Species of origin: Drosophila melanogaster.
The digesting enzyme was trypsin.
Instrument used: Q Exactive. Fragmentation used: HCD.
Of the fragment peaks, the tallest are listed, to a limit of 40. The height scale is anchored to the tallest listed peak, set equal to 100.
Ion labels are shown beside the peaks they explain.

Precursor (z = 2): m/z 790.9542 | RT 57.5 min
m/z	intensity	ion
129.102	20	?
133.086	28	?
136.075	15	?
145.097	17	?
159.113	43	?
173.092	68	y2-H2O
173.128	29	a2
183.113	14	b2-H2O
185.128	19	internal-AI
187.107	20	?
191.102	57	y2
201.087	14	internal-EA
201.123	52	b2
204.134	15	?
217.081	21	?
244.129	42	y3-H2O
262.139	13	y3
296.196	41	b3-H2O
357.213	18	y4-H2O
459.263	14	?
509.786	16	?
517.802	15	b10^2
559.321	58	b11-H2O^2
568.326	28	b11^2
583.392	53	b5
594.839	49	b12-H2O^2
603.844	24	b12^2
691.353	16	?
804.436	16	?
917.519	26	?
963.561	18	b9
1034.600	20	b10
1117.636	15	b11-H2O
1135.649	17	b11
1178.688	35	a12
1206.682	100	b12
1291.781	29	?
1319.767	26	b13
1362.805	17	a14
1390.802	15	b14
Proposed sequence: VTLIRPPGEATAIATA
Chance of being right: 99%
Mods: none | Elemental formula: C70H121N19O22 | Precursor error: +0.3 ppm | Explained intensity: 74% | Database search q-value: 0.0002 | Source protein: Transcription factor (stwl, Q24156) | Protein's organism: Drosophila melanogaster | Precursor neutral mass: 1579.894 Da | Specificity: one end was not made by the enzyme | Stretches of unproven order: V1-T2, L3-R5, P6-E9, T15-A16